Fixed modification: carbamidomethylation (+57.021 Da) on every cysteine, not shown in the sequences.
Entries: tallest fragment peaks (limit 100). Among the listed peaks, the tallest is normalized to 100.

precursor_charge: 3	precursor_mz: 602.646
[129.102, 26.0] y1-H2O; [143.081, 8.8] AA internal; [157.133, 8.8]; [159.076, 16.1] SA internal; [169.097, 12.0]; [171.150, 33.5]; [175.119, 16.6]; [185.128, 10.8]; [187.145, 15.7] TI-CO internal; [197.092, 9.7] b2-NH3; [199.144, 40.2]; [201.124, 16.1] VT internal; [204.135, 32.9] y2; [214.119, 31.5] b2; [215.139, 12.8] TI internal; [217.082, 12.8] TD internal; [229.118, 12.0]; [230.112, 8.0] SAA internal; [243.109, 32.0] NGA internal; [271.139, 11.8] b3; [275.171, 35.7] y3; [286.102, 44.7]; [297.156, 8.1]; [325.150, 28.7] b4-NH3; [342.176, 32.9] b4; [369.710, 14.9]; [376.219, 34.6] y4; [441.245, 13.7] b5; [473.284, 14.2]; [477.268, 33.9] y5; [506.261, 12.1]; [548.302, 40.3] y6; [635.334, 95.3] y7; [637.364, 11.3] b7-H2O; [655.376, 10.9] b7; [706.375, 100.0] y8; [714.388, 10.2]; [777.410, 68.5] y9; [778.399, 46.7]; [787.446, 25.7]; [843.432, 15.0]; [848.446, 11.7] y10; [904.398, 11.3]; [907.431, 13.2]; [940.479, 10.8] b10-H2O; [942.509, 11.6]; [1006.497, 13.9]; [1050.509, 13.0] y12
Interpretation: VNGAVTITDSAAASATTAGK
Assignment confidence: secure, 99%
Modified residues: none; Chemical formula: C74H128N22O30; Matched intensity: 67%; Bond coverage: 15 of 19; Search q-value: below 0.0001; Source protein: S-layer protein (rsaA, P35828); Observed mass: 1804.916 Da

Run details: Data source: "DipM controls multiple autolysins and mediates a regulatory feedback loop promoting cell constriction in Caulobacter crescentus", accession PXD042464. The origin of the sample is Caulobacter vibrioides. Recorded for this sample: strain: NA1000 derivative; material: cells; extract: anti-FLAG co-immunoprecipitation after formaldehyde crosslinking. For digestion, trypsin was used. Setup: Q Exactive Plus, HCD.